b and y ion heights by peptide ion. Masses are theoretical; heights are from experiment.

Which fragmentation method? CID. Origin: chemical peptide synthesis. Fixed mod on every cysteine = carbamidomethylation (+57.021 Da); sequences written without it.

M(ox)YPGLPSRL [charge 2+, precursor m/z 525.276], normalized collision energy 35
311.106:37 "b(2)"
370.227:15 "y(7)(2+)"
408.159:2 "b(3)"
459.729:8 "b(8)(2+)"
465.180:2 "b(4)"
472.288:37 "y(4)"
578.264:25 "b(5)"
585.372:2 "y(5)"
642.393:3 "y(6)"
739.446:100 "y(7)"

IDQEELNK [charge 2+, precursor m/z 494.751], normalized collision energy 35
147.113:5 "y(1)"
229.118:33 "b(2)"
261.156:17 "y(2)"
357.177:17 "b(3)"
374.240:20 "y(3)"
380.695:39 "y(6)(2+)"
438.209:7 "y(7)(2+)"
486.219:100 "b(4)"
503.282:15 "y(4)"
615.262:17 "b(5)"
632.325:40 "y(5)"
728.346:13 "b(6)"
760.384:82 "y(6)"
842.389:9 "b(7)"
875.411:44 "y(7)"

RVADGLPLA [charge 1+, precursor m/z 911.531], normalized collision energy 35
300.192:2 "y(3)"
327.214:4 "b(3)"
442.241:100 "b(4)"
499.262:3 "b(5)"
612.346:7 "b(6)"
822.483:9 "b(8)"

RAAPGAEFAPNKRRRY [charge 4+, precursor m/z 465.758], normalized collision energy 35
165.433:1 "y(3)(3+)"
169.595:4 "y(2)(2+)"
182.081:4 "y(1)"
198.621:2 "b(4)(2+)"
227.132:2 "b(5)(2+)"
228.146:1 "b(2)"
262.651:7 "b(6)(2+)"
299.183:21 "b(3)"
327.172:4 "b(7)(2+)"
330.530:6 "y(7)(3+)"
338.182:1 "y(2)"
354.209:8 "y(8)(3+)"
396.235:1 "b(4)"
400.706:6 "b(8)(2+)"
403.232:100 "y(9)(3+)"
436.225:4 "b(9)(2+)"
446.765:36 "y(6)(2+)"
453.257:61 "b(5)"
456.249:9 "b(13)(3+)"
484.751:1 "b(10)(2+)"
494.283:1 "y(3)"
495.291:59 "y(7)(2+)"
508.283:2 "b(14)(3+)"
521.283:11 "y(13)(3+)"
524.294:61 "b(6)"
530.810:37 "y(8)(2+)"
544.962:3 "y(14)(3+)"
560.317:10 "b(15)(3+)"
568.641:1 "y(15)(3+)"
604.344:85 "y(9)(2+)"
653.337:54 "b(7)"
668.865:26 "y(10)(2+)"
704.384:4 "y(11)(2+)"
732.895:13 "y(12)(2+)"
761.921:7 "b(14)(2+)"
781.421:2 "y(13)(2+)"
800.405:6 "b(8)"

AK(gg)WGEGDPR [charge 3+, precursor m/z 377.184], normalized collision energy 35
136.589:2 "y(2)(2+)"
175.119:2 "y(1)"
222.614:7 "y(4)(2+)"
250.634:2 "b(3)(2+)"
272.172:100 "y(2)"
279.145:5 "b(4)(2+)"
287.135:2 "y(5)(2+)"
314.182:18 "b(2)"
315.646:4 "y(6)(2+)"
343.666:41 "b(5)(2+)"
387.199:4 "y(3)"
408.685:22 "y(7)(2+)"
429.691:59 "b(7)(2+)"
444.220:37 "y(4)"
500.262:13 "b(3)"
557.283:6 "b(4)"
573.263:4 "y(5)"
630.284:2 "y(6)"
686.326:8 "b(5)"

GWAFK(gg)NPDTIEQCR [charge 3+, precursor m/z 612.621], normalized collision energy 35
244.108:27 "b(2)"
296.629:2 "y(4)(2+)"
315.145:13 "b(3)"
335.150:5 "y(2)"
353.171:4 "y(5)(2+)"
403.695:8 "y(6)(2+)"
409.701:1 "b(6)(2+)"
458.227:1 "b(7)(2+)"
461.208:4 "y(7)(2+)"
462.214:7 "b(4)"
463.208:12 "y(3)"
509.735:25 "y(8)(2+)"
515.741:15 "b(8)(2+)"
566.265:31 "b(9)(2+)"
592.251:26 "y(4)"
622.807:3 "b(10)(2+)"
687.328:31 "b(11)(2+)"
704.351:18 "b(5)"
705.335:16 "y(5)"
751.357:3 "b(12)(2+)"
761.359:75 "y(11)(2+)"
796.878:100 "y(12)(2+)"
806.383:10 "y(6)"
818.394:13 "b(6)"
831.372:1 "b(13)(2+)"
1018.462:1 "y(8)"
1030.474:2 "b(8)"
1131.522:2 "b(9)"
1132.505:2 "y(9)"
1244.606:1 "b(10)"

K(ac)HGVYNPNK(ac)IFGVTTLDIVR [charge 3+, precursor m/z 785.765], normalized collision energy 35
274.187:5 "y(2)"
308.172:2 "b(2)"
387.271:8 "y(3)"
458.777:1 "y(8)(2+)"
464.262:1 "b(4)"
502.298:40 "y(4)"
560.822:12 "y(10)(2+)"
561.788:81 "b(9)(2+)"
615.382:31 "y(5)"
617.364:5 "y(11)(2+)"
618.330:84 "b(10)(2+)"
627.325:5 "b(5)"
691.864:43 "b(11)(2+)"
702.417:4 "y(12)(2+)"
716.430:33 "y(6)"
720.375:22 "b(12)(2+)"
741.368:11 "b(6)"
759.438:2 "y(13)(2+)"
769.909:100 "b(13)(2+)"
807.964:10 "y(14)(2+)"
817.478:66 "y(7)"
820.433:43 "b(14)(2+)"
864.986:4 "y(15)(2+)"
870.957:26 "b(15)(2+)"
916.546:17 "y(8)"
927.499:42 "b(16)(2+)"
946.517:2 "y(16)(2+)"
952.464:3 "b(8)"
973.568:58 "y(9)"
985.013:22 "b(17)(2+)"
1024.562:2 "y(18)(2+)"
1041.555:34 "b(18)(2+)"
1091.089:42 "b(19)(2+)"
1093.092:1 "y(19)(2+)"
1120.636:54 "y(10)"
1122.569:12 "b(9)"
1233.720:13 "y(11)"
1235.653:11 "b(10)"

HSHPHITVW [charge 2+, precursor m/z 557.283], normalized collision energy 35
205.097:23 "y(1)"
225.098:13 "b(2)"
298.638:6 "b(5)(2+)"
304.166:17 "y(2)"
355.180:15 "b(6)(2+)"
362.157:9 "b(3)"
405.213:34 "y(3)"
445.238:4 "y(7)(2+)"
455.238:100 "b(8)(2+)"
488.754:4 "y(8)(2+)"
518.297:6 "y(4)"
596.269:13 "b(5)"
655.356:6 "y(5)"
709.353:36 "b(6)"
752.409:21 "y(6)"
810.401:13 "b(7)"
889.468:13 "y(7)"
909.469:15 "b(8)"
976.500:4 "y(8)"

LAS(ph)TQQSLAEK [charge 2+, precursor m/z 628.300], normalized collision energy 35
185.128:13 "b(2)"
276.155:26 "y(2)"
347.193:78 "y(3)"
352.127:17 "b(3)"
402.217:5 "y(7)(2+)"
453.174:10 "b(4)"
460.277:39 "y(4)"
536.240:28 "y(9)(2+)"
547.309:100 "y(5)"
571.758:41 "y(10)(2+)"
581.233:17 "b(5)"
675.367:82 "y(6)"
709.292:14 "b(6)"
796.324:8 "b(7)"
803.426:55 "y(7)"
904.473:36 "y(8)"
909.408:8 "b(8)"
980.445:7 "b(9)"
1071.472:71 "y(9)"
1109.487:15 "b(10)"
1142.509:4 "y(10)"

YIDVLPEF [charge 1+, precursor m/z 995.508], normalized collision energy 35
392.182:71 "y(3)"
491.250:50 "b(4)"
505.266:27 "y(4)"
604.334:100 "y(5)"
701.387:4 "b(6)"
719.361:2 "y(6)"
830.429:18 "b(7)"

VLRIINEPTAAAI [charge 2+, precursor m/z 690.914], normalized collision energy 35
274.176:1 "y(3)"
369.261:2 "b(3)"
446.261:2 "y(5)"
482.345:4 "b(4)"
543.314:16 "y(6)"
554.330:7 "b(10)(2+)"
584.838:2 "y(11)(2+)"
589.848:57 "b(11)(2+)"
595.429:10 "b(5)"
625.367:100 "b(12)(2+)"
641.380:9 "y(12)(2+)"
672.356:18 "y(7)"
709.472:8 "b(6)"
786.399:5 "y(8)"
838.515:13 "b(7)"
899.483:3 "y(9)"
1012.567:3 "y(10)"
1036.615:2 "b(9)"
1107.652:7 "b(10)"
1168.668:1 "y(11)"
1178.689:9 "b(11)"
1249.726:2 "b(12)"